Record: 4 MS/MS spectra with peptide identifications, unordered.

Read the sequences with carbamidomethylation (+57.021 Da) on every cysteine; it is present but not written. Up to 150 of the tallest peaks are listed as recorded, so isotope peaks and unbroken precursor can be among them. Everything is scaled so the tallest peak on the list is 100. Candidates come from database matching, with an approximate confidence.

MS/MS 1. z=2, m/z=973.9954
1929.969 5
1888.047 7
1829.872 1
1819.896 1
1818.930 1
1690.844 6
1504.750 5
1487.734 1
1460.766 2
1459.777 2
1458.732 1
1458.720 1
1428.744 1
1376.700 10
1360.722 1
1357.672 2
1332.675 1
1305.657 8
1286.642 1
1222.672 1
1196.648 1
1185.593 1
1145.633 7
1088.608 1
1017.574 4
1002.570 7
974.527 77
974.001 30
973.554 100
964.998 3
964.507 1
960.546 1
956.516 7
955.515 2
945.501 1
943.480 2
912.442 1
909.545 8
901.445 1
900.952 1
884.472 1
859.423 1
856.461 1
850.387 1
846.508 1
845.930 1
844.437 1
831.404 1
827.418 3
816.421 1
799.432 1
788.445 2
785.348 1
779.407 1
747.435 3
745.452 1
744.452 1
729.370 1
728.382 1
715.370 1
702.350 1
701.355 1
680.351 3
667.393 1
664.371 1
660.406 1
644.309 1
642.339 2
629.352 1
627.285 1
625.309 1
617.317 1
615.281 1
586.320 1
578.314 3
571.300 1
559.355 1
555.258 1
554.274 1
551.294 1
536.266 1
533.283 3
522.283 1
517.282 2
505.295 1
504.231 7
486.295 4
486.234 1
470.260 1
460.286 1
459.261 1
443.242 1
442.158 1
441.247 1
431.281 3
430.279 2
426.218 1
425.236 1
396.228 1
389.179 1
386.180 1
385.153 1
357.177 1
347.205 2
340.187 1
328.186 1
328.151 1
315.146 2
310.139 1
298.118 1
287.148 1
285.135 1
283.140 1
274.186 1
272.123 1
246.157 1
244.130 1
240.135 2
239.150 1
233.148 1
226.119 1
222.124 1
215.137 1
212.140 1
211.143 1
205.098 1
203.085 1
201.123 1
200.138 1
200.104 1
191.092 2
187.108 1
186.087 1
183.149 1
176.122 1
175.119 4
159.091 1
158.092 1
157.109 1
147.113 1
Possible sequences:
1. KQWQACGAGNVSTVITAR, probability 0.99
Formula: C82H135N27O26S | Calculated mass: 1945.9792 Da | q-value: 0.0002
What each peak is: {"175.119": "y1", "246.157": "y2", "347.205": "y3", "460.286": "y4", "559.355": "y5", "660.406": "y6", "747.435": "y7", "846.508": "y8", "960.546": "y9", "1017.574": "y10", "1088.608": "y11", "1145.633": "y12", "1305.657": "y13", "1376.700": "y14", "1504.750": "y15", "1690.844": "y16", "845.930": "y16^2", "443.242": "b3", "571.300": "b4", "642.339": "b5", "644.309": "b12^2", "1487.734": "b14", "157.109": "y1-H2O", "158.092": "y1-NH3", "680.351": "y14-NH3^2", "900.952": "y17-H2O^2", "239.150": "b2-H2O", "240.135": "b2-NH3", "425.236": "b3-H2O", "426.218": "b3-NH3", "554.274": "b4-NH3", "625.309": "b5-NH3", "785.348": "b6-NH3", "964.998": "precursor-H2O^2", "974.001": "precursor^2", "186.087": "int. GAG", "386.180": "int. WQA", "159.091": "imm(W)", "176.122": "y1+i", "901.445": "y17-H2O^2+i"}

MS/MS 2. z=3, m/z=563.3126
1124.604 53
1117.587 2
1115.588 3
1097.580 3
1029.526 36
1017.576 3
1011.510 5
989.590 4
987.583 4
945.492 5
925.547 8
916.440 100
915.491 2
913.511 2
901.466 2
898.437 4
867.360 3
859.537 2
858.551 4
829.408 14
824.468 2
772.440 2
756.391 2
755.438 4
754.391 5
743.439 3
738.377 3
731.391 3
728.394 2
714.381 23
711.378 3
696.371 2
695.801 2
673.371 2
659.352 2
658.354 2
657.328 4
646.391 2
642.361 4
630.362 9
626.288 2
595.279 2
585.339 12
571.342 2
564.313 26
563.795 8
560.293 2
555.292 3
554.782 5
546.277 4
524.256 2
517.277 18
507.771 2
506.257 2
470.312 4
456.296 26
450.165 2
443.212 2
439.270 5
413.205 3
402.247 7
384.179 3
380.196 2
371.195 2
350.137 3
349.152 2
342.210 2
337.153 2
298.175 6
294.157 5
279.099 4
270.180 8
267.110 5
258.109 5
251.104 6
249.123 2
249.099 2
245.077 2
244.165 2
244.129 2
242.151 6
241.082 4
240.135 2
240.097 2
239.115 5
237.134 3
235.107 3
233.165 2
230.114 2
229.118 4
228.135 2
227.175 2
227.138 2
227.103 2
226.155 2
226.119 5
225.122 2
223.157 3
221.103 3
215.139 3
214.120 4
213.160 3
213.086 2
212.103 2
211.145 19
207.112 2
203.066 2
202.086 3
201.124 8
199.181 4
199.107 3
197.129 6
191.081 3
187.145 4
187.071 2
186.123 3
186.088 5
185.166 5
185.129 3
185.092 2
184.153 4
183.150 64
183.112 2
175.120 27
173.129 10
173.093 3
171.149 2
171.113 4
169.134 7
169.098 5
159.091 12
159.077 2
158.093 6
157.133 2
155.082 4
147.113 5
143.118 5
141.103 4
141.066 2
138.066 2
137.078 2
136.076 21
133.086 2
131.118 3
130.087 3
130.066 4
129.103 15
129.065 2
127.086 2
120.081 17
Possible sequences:
1. LTDKLTTGDLIDLNR, probability 0.90
Formula: C72H126N20O26 | Calculated mass: 1686.9152 Da | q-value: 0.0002
What each peak is: {"175.120": "y1", "402.247": "y3", "517.277": "y4", "630.362": "y5", "743.439": "y6", "915.491": "y8", "1117.587": "y10", "215.139": "b2", "571.342": "b5", "945.492": "b9", "158.093": "y1-NH3", "728.394": "y13-H2O^2", "197.129": "b2-H2O", "755.438": "b7-H2O", "187.145": "a2"}

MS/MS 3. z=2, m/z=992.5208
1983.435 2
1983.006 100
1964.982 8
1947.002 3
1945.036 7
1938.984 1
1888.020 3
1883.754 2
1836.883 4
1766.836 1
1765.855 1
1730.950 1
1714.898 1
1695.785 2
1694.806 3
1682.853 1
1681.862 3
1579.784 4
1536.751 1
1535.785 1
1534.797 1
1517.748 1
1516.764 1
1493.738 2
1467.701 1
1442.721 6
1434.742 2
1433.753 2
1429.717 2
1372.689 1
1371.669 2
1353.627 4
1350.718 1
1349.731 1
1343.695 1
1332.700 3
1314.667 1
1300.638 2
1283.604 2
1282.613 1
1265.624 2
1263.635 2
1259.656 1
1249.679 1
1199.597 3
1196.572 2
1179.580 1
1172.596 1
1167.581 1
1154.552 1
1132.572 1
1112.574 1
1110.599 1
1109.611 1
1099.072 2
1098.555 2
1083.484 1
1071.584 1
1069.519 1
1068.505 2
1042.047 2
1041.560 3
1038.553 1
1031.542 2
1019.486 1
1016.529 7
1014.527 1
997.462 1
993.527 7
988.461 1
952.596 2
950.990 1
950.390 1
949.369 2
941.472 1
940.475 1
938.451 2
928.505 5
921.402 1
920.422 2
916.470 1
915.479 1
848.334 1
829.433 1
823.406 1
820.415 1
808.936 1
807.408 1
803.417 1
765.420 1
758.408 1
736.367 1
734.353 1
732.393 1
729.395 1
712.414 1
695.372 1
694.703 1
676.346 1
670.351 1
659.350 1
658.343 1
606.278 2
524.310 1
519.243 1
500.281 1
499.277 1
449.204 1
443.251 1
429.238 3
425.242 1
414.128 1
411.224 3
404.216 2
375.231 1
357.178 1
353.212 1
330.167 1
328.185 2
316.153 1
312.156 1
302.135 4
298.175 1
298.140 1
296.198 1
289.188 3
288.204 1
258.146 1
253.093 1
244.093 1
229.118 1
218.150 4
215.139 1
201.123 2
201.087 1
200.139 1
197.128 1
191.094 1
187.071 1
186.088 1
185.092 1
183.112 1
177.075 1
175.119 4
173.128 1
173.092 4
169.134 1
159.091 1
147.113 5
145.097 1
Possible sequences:
1. IDVTIAATSTAHADEIVEK, probability 0.90
Formula: C85H142N22O32 | Calculated mass: 1983.0161 Da | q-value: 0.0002
What each peak is: {"147.113": "y1", "375.231": "y3", "732.393": "y6", "803.417": "y7", "940.475": "y8", "1112.574": "y10", "1199.597": "y11", "1300.638": "y12", "1371.669": "y13", "1442.721": "y14", "229.118": "b2", "328.185": "b3", "429.238": "b4", "258.146": "y2-H2O", "1282.613": "y12-H2O", "1283.604": "y12-NH3", "820.415": "y16-NH3^2", "411.224": "b4-H2O", "524.310": "b5-H2O", "201.123": "a2", "941.472": "y8+i"}

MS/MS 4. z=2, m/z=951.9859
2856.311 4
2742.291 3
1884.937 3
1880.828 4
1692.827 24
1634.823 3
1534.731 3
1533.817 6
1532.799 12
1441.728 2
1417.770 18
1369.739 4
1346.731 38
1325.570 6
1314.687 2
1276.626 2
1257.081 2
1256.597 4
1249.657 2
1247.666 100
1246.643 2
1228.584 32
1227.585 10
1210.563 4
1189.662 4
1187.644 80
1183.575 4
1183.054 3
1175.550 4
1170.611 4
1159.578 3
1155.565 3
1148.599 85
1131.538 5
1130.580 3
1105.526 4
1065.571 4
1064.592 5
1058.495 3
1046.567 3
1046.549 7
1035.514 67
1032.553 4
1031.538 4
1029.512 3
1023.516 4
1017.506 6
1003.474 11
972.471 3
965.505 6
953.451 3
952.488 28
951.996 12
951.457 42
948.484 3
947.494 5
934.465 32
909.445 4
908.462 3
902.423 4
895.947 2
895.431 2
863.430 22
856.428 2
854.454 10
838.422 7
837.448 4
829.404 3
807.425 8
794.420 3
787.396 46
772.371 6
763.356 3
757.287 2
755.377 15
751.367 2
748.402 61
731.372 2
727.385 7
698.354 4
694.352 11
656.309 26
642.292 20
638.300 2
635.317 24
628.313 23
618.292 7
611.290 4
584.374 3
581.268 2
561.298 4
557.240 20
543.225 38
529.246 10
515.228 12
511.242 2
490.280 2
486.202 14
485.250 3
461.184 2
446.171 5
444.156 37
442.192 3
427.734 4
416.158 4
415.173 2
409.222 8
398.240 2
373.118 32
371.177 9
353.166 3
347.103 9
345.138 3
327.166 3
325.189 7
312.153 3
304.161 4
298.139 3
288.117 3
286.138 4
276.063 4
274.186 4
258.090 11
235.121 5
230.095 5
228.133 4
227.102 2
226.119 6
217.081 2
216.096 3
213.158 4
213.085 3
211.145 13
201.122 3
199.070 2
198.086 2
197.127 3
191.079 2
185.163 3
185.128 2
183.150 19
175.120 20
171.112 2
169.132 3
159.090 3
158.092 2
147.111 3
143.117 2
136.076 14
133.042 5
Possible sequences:
1. LPCDAVVLTADLPEAYR, probability 0.99
Formula: C84H135N21O27S | Calculated mass: 1901.9557 Da | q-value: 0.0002
What each peak is: {"175.120": "y1", "409.222": "y3", "635.317": "y5", "748.402": "y6", "863.430": "y7", "934.465": "y8", "1035.514": "y9", "1148.599": "y10", "1247.666": "y11", "1346.731": "y12", "1417.770": "y13", "1532.799": "y14", "1692.827": "y15", "211.145": "b2", "371.177": "b3", "486.202": "b4", "557.240": "b5", "656.309": "b6", "755.377": "b7", "1155.565": "b11", "158.092": "y1-NH3", "618.292": "y5-NH3", "731.372": "y6-NH3", "1017.506": "y9-H2O", "1130.580": "y10-H2O", "353.166": "b3-H2O", "638.300": "b6-H2O", "183.150": "a2", "529.246": "a5", "628.313": "a6", "727.385": "a7", "143.117": "int. AV-CO", "171.112": "int. AV", "185.163": "int. VL-CO", "213.158": "int. VL", "227.102": "int. PE", "230.095": "int. PC-CO", "258.090": "int. PC", "276.063": "int. CD", "286.138": "int. DAV", "298.139": "int. PEA", "347.103": "int. CDA", "373.118": "int. PCD", "444.156": "int. PCDA", "446.171": "int. CDAV", "543.225": "int. PCDAV", "642.292": "int. PCDAVV", "133.042": "imm(C(cam))", "136.076": "imm(Y)"}

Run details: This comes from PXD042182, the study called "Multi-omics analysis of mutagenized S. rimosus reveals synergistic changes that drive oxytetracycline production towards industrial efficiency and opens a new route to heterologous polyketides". Source species: Streptomyces rimosus subsp. rimosus. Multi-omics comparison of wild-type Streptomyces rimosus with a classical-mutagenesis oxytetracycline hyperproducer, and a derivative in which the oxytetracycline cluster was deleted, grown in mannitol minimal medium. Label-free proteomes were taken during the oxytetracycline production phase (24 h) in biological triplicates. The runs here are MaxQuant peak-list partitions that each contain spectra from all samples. The peptides come from proteins digested with trypsin. Run on Q Exactive HF. Charge deconvolution was applied to those fragments whose charge was readable.